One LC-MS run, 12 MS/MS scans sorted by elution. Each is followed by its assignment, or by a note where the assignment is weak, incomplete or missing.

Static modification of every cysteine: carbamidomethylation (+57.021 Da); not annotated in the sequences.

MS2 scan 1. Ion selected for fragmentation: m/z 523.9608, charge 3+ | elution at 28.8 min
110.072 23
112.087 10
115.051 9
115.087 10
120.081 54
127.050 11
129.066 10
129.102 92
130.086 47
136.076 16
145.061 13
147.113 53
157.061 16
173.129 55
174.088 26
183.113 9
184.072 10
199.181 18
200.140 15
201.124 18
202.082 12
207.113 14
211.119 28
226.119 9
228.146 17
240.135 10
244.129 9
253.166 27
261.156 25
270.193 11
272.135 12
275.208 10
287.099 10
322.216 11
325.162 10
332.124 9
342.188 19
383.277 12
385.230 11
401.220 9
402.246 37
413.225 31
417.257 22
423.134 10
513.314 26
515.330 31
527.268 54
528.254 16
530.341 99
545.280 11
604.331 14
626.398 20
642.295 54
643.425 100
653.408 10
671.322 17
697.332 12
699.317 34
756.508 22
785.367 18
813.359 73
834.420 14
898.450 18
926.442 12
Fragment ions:
147.113	y1
261.156	y2
417.257	y3
530.341	y4
643.425	y5
322.216	y5 2+
756.508	y6
228.146	b2
342.188	b3
413.225	b4
527.268	b5
642.295	b6
699.317	b7
813.359	b8
926.442	b9
129.102	y1-H2O
130.086	y1-NH3
244.129	y2-NH3
513.314	y4-NH3
626.398	y5-NH3
211.119	b2-NH3
325.162	b3-NH3
385.230	a4
671.322	a7
785.367	a8
898.450	a9
270.193	internal-LR
287.099	internal-NN(+0.98)G
383.277	internal-LLR
112.087	imm(R-NH3)
Assignment: ARNANN(+0.98)GNLLLRNK isolated at M+1 (fair); ARNAN(+0.98)NGNLLLRNK isolated at M+1 (speculative)
Observed mass: 1568.861 Da (M+1 peak)

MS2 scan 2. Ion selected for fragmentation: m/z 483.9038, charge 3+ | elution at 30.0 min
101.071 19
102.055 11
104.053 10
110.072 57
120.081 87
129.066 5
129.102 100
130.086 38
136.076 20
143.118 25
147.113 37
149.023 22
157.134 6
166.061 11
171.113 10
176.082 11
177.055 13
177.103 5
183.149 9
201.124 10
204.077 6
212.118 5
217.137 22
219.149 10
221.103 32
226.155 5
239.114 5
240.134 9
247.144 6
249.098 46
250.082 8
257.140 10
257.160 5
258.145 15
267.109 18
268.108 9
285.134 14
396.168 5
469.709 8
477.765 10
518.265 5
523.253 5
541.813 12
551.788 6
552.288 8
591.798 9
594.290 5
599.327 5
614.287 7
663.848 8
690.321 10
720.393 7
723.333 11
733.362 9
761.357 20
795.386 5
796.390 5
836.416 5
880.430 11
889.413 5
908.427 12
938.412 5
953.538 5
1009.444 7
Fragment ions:
147.113	y1
247.144	y4 2+
518.265	y9 2+
591.798	y10 2+
267.109	b2
129.102	y1-H2O
130.086	y1-NH3
257.160	y2-H2O
258.145	y2-NH3
249.098	b2-H2O
396.168	b3-H2O
938.412	b8-H2O
469.709	b8-H2O 2+
1009.444	b9-H2O
102.055	a1
239.114	a2
101.071	imm(Q)
110.072	imm(H)
120.081	imm(F)
Assignment: EHFGAREEAFQK isolated at M+1 (good)
Modifications: none | Matched intensity: 51% | Bonds covered: 4 of 11 | Observed mass: 1448.690 Da (M+1 peak)

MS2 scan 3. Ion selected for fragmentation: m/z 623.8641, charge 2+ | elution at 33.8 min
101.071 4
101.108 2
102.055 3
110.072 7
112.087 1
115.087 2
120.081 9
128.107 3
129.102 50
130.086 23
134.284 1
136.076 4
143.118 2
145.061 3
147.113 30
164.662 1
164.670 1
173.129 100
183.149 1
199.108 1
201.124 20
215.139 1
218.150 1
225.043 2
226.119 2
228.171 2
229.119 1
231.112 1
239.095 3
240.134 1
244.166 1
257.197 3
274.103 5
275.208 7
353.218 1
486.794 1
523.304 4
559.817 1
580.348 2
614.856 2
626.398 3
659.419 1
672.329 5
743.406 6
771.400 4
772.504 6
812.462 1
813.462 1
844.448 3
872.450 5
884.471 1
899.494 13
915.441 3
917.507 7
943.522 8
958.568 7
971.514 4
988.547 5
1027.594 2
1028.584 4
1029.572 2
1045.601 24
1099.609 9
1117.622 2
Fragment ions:
147.113	y1
275.208	y2
659.419	y5
772.504	y6
958.568	y8
1045.601	y9
523.304	y9 2+
201.124	b2
743.406	b7
872.450	b8
971.514	b9
1099.609	b10
129.102	y1-H2O
130.086	y1-NH3
257.197	y2-H2O
1027.594	y9-H2O
173.129	a2
844.448	a8
943.522	a9
145.061	internal-SG
228.171	internal-VK
229.119	internal-EV
274.103	internal-SGE
101.108	imm(K)
102.055	imm(E)
112.087	imm(R-NH3)
Assignment: SLSGELREVKK isolated at M+1 (firm)
Modifications: none | Matched intensity: 76% | Bonds covered: 8 of 10 | Observed mass: 1245.714 Da (M+1 peak)

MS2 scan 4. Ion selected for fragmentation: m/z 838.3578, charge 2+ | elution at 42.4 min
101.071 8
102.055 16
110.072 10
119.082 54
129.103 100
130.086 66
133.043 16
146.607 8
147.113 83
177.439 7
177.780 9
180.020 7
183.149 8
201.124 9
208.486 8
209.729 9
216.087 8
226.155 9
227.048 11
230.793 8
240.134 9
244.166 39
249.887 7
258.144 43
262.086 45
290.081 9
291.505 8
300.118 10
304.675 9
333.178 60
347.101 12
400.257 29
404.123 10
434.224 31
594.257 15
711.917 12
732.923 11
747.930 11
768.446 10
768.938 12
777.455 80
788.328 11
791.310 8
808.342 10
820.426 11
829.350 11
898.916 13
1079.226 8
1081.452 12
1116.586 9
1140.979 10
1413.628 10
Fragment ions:
147.113	y1
333.178	y3
434.224	y4
594.257	y5
1413.628	y11
262.086	b2
808.342	b6
1081.452	b8
129.103	y1-H2O
130.086	y1-NH3
258.144	y2-H2O
791.310	b6-NH3
829.350	precursor-NH3 2+
404.123	internal-CEN
102.055	imm(E)
133.043	imm(C(cam))
Assignment: TCENFRCLCTGEK isolated at M+1 (firm)
Modifications: only the fixed ones | Matched intensity: 51% | Bonds covered: 6 of 12 | Observed mass: 1674.701 Da (M+1 peak)

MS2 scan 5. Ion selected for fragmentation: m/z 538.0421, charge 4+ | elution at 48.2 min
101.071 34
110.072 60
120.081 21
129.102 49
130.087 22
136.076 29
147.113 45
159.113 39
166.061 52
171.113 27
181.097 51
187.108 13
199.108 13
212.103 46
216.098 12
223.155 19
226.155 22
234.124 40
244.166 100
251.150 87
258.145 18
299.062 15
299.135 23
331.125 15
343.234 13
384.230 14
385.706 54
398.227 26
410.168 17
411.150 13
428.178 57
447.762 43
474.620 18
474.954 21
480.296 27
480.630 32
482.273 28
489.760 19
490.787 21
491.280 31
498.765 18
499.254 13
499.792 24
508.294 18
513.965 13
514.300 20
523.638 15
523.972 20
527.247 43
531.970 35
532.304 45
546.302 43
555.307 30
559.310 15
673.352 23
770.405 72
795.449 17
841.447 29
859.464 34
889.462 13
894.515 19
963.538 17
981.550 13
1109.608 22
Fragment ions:
147.113	y1
244.166	y2
343.234	y3
559.310	y5
673.352	y6
770.405	y7
385.706	y7 2+
841.447	y8
251.150	b2
795.449	b7
398.227	b7 2+
894.515	b8
447.762	b8 2+
981.550	b9
491.280	b9 2+
1109.608	b10
555.307	b10 2+
129.102	y1-H2O
130.087	y1-NH3
226.155	y2-H2O
963.538	b9-H2O
482.273	b9-H2O 2+
546.302	b10-H2O 2+
223.155	a2
159.113	internal-VS-CO
171.113	internal-PT-CO
181.097	internal-PT-H2O
187.108	internal-VS
199.108	internal-PT
212.103	internal-PN
216.098	internal-SQ
299.135	internal-PNS
331.125	internal-NSE
428.178	internal-PNSE
527.247	internal-PNSEV
101.071	imm(Q)
110.072	imm(H)
Assignment: IHSTRSLVSQPTAPNSEVPK isolated at M+1 (firm)
Modifications: none | Matched intensity: 67% | Bonds covered: 12 of 19 | Observed mass: 2148.139 Da (M+1 peak)

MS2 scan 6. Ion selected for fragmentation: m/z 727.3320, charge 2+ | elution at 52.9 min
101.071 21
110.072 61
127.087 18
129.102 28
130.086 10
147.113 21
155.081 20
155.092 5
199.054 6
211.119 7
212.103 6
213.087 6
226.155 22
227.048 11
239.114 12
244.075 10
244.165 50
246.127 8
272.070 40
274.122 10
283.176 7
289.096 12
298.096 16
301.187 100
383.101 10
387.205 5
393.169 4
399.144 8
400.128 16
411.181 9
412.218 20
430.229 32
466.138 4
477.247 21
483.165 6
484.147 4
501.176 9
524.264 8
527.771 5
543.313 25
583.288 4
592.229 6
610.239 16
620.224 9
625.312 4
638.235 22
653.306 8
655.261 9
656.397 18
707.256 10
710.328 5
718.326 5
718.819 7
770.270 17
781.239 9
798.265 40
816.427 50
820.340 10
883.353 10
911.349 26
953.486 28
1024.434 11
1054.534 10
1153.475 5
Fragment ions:
147.113	y1
244.165	y2
301.187	y3
430.229	y4
543.313	y5
656.397	y6
816.427	y7
953.486	y8
477.247	y8 2+
1054.534	y9
527.771	y9 2+
583.288	y10 2+
289.096	b2
400.128	b3
501.176	b4
638.235	b5
798.265	b6
911.349	b7
1024.434	b8
1153.475	b9
129.102	y1-H2O
130.086	y1-NH3
226.155	y2-H2O
283.176	y3-H2O
412.218	y4-H2O
272.070	b2-NH3
383.101	b3-NH3
483.165	b4-H2O
484.147	b4-NH3
620.224	b5-H2O
781.239	b6-NH3
610.239	a5
770.270	a6
883.353	a7
718.326	precursor-H2O 2+
718.819	precursor-NH3 2+
127.087	internal-GP-CO
155.081	internal-GP
211.119	internal-TH-CO
213.087	internal-Q(-17.03)T
239.114	internal-TH
246.127	internal-CI-CO
274.122	internal-CI
298.096	internal-HC
387.205	internal-CII
399.144	internal-THC
411.181	internal-HCI
524.264	internal-HCII
101.071	imm(Q)
110.072	imm(H)
Assignment: CQQ(-17.03)THCIIEGPK (fair)
Observed mass: 1452.649 Da

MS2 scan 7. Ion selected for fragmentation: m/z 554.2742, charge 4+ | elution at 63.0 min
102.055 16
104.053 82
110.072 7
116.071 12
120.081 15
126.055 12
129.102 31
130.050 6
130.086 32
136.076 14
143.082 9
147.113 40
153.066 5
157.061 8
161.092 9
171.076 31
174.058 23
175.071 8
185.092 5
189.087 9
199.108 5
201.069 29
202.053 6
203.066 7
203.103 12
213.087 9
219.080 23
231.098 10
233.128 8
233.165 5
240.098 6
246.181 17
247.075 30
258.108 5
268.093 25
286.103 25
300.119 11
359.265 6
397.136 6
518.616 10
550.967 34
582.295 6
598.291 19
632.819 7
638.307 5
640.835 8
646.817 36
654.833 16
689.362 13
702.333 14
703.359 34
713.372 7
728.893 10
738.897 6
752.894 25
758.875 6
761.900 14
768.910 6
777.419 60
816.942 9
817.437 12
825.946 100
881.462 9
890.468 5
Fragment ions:
147.113	y1
246.181	y2
359.265	y3
728.893	y11 2+
777.419	y12 2+
518.616	y12 3+
825.946	y13 2+
550.967	y13 3+
890.468	y14 2+
247.075	b2
129.102	y1-H2O
130.086	y1-NH3
768.910	y12-NH3 2+
816.942	y13-H2O 2+
817.437	y13-NH3 2+
881.462	y14-H2O 2+
219.080	a2
161.092	internal-ST-CO
171.076	internal-ST-H2O
175.071	internal-DS-CO
189.087	internal-ST
203.066	internal-DS
203.103	internal-TE-CO
213.087	internal-TE-H2O
231.098	internal-TE
102.055	imm(E)
104.053	imm(M)
136.076	imm(Y)
Assignment: MDSTEPPYSQK(+14.02)RYEEIVK (speculative); MDSTEPPYSQKR(+14.02)YEEIVK (speculative)
Same sequence; the site is what is uncertain.
Observed mass: 2213.068 Da

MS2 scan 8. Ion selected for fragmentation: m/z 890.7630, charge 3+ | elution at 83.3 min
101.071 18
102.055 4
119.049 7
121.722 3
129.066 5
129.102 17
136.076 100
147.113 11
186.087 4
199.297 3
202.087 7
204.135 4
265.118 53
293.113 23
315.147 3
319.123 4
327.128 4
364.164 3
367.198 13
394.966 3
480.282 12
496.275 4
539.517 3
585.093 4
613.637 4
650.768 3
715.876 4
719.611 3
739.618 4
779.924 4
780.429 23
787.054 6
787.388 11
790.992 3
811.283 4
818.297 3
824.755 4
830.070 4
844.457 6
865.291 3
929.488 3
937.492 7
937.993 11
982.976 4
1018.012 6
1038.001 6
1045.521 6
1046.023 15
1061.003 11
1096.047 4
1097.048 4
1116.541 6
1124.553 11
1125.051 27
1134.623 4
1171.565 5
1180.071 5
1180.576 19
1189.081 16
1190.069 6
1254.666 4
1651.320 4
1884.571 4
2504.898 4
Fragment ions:
147.113	y1
204.135	y2
364.164	y3
1134.623	y10
780.429	y14 2+
844.457	y15 2+
937.492	y16 2+
1046.023	y18 2+
1125.051	y20 2+
1189.081	y21 2+
293.113	b2
129.102	y1-H2O
1116.541	y20-NH3 2+
1180.071	y21-H2O 2+
1180.576	y21-NH3 2+
265.118	a2
186.087	internal-QG
315.147	internal-WQ
101.071	imm(Q)
102.055	imm(E)
136.076	imm(Y)
937.993	y16 2+ isotope
Assignment: YEQGTGCWQGPN(+0.98)RSTTVRLLCGK isolated at M+1 (tentative); YEQGTGCWQ(+0.98)GPNRSTTVRLLCGK isolated at M+1 (speculative); YEQGTGCWQGPNRSTTVRLLCGK isolated at M+2 (speculative)
Either deamidation, or the instrument picked a heavier isotope.
Observed mass: 2669.267 Da (M+1 peak)

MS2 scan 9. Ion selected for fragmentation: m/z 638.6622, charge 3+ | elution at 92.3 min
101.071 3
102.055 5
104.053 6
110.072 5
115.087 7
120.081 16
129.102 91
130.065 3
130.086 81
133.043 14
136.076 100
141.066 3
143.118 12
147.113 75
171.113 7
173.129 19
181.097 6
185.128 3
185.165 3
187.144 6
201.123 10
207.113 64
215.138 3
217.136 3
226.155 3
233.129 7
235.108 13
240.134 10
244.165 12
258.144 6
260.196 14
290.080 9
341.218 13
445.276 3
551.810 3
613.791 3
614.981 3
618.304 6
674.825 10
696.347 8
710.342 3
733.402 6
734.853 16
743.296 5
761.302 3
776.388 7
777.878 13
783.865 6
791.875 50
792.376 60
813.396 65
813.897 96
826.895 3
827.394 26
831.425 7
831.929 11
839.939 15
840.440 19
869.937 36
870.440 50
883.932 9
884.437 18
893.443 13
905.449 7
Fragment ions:
147.113	y1
260.196	y2
445.276	y4
839.939	y13 2+
235.108	b2
613.791	b9 2+
734.853	b11 2+
791.875	b12 2+
827.394	b13 2+
883.932	b14 2+
129.102	y1-H2O
130.086	y1-NH3
831.425	y13-NH3 2+
207.113	a2
102.055	imm(E)
133.043	imm(C(cam))
136.076	imm(Y)
792.376	b12 2+ isotope
831.929	y13-NH3 2+ isotope
840.440	y13 2+ isotope
884.437	b14 2+ isotope
Assignment: AYCEYRLNRIENALK isolated at M+1 (good)
Modifications: only the fixed ones | Matched intensity: 57% | Bonds covered: 6 of 14 | Observed mass: 1912.965 Da (M+1 peak)

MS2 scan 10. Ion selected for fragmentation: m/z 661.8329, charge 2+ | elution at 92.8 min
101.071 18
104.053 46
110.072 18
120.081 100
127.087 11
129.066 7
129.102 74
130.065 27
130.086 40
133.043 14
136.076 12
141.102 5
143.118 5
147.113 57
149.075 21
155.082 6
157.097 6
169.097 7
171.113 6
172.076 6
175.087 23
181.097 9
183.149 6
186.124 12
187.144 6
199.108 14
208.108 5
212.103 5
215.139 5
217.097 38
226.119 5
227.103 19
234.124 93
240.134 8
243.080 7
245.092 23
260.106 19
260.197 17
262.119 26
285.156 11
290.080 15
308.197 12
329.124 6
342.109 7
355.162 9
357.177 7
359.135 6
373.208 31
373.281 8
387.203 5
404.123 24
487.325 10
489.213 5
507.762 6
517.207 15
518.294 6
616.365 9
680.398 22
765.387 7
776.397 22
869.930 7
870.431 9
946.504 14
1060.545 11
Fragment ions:
147.113	y1
260.197	y2
373.281	y3
487.325	y4
616.365	y5
776.397	y6
946.504	y8
1060.545	y9
262.119	b2
129.102	y1-H2O
130.086	y1-NH3
245.092	b2-NH3
359.135	b3-NH3
234.124	a2
285.156	internal-NGL
357.177	internal-ENL
404.123	internal-CEN
517.207	internal-LCEN
120.081	imm(F)
133.043	imm(C(cam))
Assignment: NFNGLCENLLK isolated at M+1 (firm)
Modifications: only the fixed ones | Matched intensity: 52% | Bonds covered: 8 of 10 | Observed mass: 1321.651 Da (M+1 peak)

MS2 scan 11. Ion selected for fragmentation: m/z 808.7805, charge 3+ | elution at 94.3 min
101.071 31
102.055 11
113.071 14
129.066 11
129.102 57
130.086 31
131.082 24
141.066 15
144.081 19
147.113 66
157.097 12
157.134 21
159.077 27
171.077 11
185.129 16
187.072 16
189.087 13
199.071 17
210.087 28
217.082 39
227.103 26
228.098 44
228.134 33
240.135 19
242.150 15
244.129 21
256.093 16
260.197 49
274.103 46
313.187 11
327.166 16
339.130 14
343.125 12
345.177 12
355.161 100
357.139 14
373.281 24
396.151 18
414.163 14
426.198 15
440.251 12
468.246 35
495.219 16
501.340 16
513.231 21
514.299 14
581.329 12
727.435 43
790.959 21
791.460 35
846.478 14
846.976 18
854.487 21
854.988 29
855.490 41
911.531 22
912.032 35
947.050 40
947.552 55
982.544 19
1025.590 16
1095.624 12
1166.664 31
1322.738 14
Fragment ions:
147.113	y1
260.197	y2
373.281	y3
501.340	y4
727.435	y6
790.959	y14 2+
854.988	y15 2+
911.531	y16 2+
947.050	y17 2+
159.077	b2
129.102	y1-H2O
130.086	y1-NH3
846.478	y15-NH3 2+
141.066	b2-H2O
228.098	b3-H2O
357.139	b4-H2O
414.163	b5-H2O
513.231	b6-H2O
131.082	a2
228.134	internal-GVA
256.093	internal-SEG-H2O
274.103	internal-SEG
313.187	internal-AIQ
355.161	internal-PEQ
468.246	internal-LPEQ
581.329	internal-PEQLI
101.071	imm(Q)
102.055	imm(E)
791.460	y14 2+ isotope
846.976	y15-NH3 2+ isotope
855.490	y15 2+ isotope
912.032	y16 2+ isotope
947.552	y17 2+ isotope
Assignment: ASSEGVAIQGQQGTRLLPEQLIK isolated at M+1 (good)
Modifications: none | Matched intensity: 66% | Bonds covered: 10 of 22 | Observed mass: 2423.320 Da (M+1 peak)

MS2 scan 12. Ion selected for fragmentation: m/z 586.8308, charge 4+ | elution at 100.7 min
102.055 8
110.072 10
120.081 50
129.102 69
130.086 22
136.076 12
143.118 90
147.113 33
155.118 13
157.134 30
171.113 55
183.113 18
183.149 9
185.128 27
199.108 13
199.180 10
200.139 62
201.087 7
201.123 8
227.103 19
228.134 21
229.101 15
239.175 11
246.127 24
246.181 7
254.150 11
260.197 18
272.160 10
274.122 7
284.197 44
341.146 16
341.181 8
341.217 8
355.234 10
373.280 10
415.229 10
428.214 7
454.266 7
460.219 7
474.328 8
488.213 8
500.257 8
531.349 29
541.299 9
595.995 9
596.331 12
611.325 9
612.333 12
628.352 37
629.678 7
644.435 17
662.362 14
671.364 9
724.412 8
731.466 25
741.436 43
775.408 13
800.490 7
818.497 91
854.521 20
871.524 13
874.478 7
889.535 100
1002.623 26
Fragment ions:
147.113	y1
415.229	y4
628.352	y6
741.436	y7
854.521	y8
671.364	y12 2+
228.134	b2
341.217	b3
775.408	b6
874.478	b7
129.102	y1-H2O
130.086	y1-NH3
611.325	y6-NH3
724.412	y7-NH3
662.362	y12-H2O 2+
200.139	a2
284.197	internal-LIG
341.146	internal-PEN
454.266	internal-VKPE
488.213	internal-PENF
102.055	imm(E)
120.081	imm(F)
136.076	imm(Y)
612.333	y6-NH3 isotope
Assignment: NLIYRDVKPENFLIGRPGNK isolated at M+1 (firm)
Modifications: none | Matched intensity: 40% | Bonds covered: 10 of 19 | Observed mass: 2343.294 Da (M+1 peak)

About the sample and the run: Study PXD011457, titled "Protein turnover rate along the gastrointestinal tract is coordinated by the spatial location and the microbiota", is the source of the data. The sample was taken from Mus musculus. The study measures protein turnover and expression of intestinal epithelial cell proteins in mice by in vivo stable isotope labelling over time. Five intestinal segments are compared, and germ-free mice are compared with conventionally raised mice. Sample details: fraction: SAX fraction pH 11. The digesting enzyme was trypsin. The peptide ions were fragmented by HCD.